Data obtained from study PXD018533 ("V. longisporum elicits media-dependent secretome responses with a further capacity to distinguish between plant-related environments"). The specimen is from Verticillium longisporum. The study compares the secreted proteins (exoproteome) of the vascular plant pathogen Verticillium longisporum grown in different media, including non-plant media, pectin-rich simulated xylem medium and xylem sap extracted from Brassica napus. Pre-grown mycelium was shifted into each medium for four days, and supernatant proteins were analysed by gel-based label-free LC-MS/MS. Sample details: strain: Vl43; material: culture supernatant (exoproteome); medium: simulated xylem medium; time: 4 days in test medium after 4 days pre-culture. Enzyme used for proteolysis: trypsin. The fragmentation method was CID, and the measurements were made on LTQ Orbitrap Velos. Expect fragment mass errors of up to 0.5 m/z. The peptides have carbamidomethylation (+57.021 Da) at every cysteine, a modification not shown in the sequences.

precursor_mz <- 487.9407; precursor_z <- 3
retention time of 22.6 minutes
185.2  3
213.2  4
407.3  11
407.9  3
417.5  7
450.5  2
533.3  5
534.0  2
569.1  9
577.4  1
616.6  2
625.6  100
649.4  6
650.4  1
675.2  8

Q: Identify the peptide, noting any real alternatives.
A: {"IVLAHDVHETTVK": "confident"}

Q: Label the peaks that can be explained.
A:
625.6: y11^2
407.3: y7^2
569.1: y10^2
675.2: y12^2
417.5: y11^3
649.4: b6
533.3: y9^2
213.2: b2
185.2: a2
450.5: y12^3
650.4: b6 iso1
577.4: y5

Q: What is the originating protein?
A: Peptidoglycan-N-acetylglucosamine deacetylase like protein (HYQ45_001952, A0A8I3AWS4), residues 197 to 209 (other genes whose proteins hold it: 3).

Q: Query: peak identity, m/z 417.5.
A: m/z: 417.5 | Ion: y11^3 | Description: the last 11 residues (LAHDVHETTVK), charge 3+